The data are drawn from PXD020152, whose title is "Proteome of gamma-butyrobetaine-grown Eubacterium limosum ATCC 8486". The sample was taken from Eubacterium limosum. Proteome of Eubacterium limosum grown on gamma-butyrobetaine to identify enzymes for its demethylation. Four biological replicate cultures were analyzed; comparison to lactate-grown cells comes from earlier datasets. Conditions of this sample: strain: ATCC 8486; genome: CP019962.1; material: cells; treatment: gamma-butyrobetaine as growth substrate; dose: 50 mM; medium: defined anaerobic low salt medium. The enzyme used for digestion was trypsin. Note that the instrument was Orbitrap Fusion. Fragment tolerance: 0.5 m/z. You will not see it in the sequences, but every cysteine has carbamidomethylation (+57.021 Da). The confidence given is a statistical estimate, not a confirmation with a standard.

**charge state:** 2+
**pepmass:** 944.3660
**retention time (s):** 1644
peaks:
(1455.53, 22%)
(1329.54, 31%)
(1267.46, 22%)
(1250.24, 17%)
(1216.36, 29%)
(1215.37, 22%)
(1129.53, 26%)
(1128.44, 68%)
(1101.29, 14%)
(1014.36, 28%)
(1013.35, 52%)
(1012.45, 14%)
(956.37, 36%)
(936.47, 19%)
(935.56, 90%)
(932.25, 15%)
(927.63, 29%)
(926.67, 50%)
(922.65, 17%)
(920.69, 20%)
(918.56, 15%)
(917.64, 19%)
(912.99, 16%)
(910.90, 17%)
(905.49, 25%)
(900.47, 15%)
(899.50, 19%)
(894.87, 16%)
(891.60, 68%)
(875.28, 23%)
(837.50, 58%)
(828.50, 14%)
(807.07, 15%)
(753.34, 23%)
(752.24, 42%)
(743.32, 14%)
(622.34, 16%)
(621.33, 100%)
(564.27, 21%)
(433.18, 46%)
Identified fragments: y5 = 433.18, y6 = 564.27, y7 = 621.33, y8 = 752.24, y9 = 899.50, y10 = 956.37, y11 = 1013.35, y12 = 1128.44, y13 = 1215.37, y14 = 1329.54, y17²⁺ = 837.50, y18²⁺ = 894.87, b8 = 875.28, b9 = 932.25, b12 = 1267.46, b14 = 1455.53, y17-H2O²⁺ = 828.50, b7-NH3 = 743.32, p-H2O²⁺ = 935.56, y7 M+1 = 622.34, y8 M+1 = 753.34, y11 M+1 = 1014.36, y12 M+1 = 1129.53
Proposed sequence: VDNDDNSN(+0.98)GGFMGMGGGSR [0.99]
Mods: deamidation on N8
Formula: C72H110N24O32S2
Error: +0.8 ppm
Explained intensity: 67%
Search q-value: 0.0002
Protein match: Alkaline-shock protein (B2M23_01000, A0AAC9W1M5)
Stretches of unproven order: N3-D5, G15-R19